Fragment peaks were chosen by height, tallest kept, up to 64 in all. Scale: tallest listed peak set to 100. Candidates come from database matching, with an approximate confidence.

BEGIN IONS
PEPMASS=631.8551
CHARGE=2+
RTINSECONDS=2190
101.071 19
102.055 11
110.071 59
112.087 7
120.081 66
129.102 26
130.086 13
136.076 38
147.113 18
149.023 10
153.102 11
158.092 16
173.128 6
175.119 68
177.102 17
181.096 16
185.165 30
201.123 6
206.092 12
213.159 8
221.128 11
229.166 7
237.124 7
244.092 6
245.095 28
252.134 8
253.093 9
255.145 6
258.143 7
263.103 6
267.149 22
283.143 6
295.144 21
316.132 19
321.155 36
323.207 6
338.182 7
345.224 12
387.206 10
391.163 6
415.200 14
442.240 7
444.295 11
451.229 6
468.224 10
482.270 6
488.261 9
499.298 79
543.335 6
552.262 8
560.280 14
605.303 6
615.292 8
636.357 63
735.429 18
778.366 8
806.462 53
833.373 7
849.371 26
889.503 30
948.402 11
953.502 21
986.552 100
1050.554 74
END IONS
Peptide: VIPM(+15.99)AVHPGAVR
Posterior probability: 0.99
Other candidates: none close
Mods: oxidation on M4; Molecular formula: C56H95N17O14S; Precursor error: -0.7 ppm; Backbone bonds with an ion: 8 of 11; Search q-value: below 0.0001; Source protein: Short chain dehydrogenase,putative (A0A3Q0KIE2); Protein's organism: Schistosoma mansoni; Residues the ladder does not order: V1-I2, P8-G9, A10-V11
Explained peaks:
| m/z | ion |
|---|---|
| 175.119 | y1 |
| 345.224 | y3 |
| 499.298 | y5 |
| 636.357 | y6 |
| 735.429 | y7 |
| 806.462 | y8 |
| 953.502 | y9 |
| 1050.554 | y10 |
| 213.159 | b2 |
| 158.092 | y1-NH3 |
| 482.270 | y5-NH3 |
| 889.503 | y9-CH4SO |
| 986.552 | y10-CH4SO |
| 185.165 | a2 |
| 316.132 | internal-PM(+15.99)A |
| 415.200 | internal-PM(+15.99)AV |
| 552.262 | internal-PM(+15.99)AVH |
| 110.071 | imm H |
| 112.087 | imm R-NH3 |
Probable second peptide in the scan: RGEVYEDVDGSESSNPR, charge 3, m/z 632.62; its peaks: b4 442.240, y5 560.280, b5 605.303, y8 833.373, b7 849.371, y9 948.402

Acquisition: The sample was prepared from Schistosoma mansoni. Experimental condition: material: male posterior third (back end); time: adult, 45 days after mouse infection; sex: male. For digestion, trypsin was used.